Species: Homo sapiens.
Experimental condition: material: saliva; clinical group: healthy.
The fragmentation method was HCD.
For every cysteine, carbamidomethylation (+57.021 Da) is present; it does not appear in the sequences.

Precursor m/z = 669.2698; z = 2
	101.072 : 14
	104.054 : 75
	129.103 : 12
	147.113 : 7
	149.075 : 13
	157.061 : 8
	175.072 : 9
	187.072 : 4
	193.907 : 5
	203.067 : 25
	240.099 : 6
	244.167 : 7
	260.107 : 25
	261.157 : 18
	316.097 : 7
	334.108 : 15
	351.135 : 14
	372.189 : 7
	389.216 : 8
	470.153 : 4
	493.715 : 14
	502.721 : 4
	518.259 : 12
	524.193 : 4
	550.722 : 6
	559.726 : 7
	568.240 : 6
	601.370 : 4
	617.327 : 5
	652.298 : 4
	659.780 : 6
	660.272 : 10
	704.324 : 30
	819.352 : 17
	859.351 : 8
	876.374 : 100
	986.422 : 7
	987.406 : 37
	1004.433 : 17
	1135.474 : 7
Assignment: SDMQGDGEEQNK
P(correct): 0.99
Not ruled out: nothing close
Modified residues: none | Share of listed intensity explained: 84% | Bonds covered: 9 of 11 | Source protein: 14-3-3 protein epsilon (YWHAE, P62258) | Organism: Homo sapiens | Residues whose order the peaks leave open: S1-D2, G7-E8
Ion assignments: 101.072 is Q immonium; 104.054 is M immonium; 129.103 is y1-18; 147.113 is y1; 175.072 is a2; 187.072 is int GE; 203.067 is b2; 260.107 is int MQ; 261.157 is y2; 316.097 is b3-18; 334.108 is b3; 372.189 is y3-17; 389.216 is y3; 493.715 is y9-18^2+; 502.721 is y9^2+; 518.259 is y4; 559.726 is y10-17^2+; 568.240 is y10^2+; 704.324 is y6; 819.352 is y7; 859.351 is y8-17; 876.374 is y8; 986.422 is y9-18; 987.406 is y9-17; 1004.433 is y9; 1135.474 is y10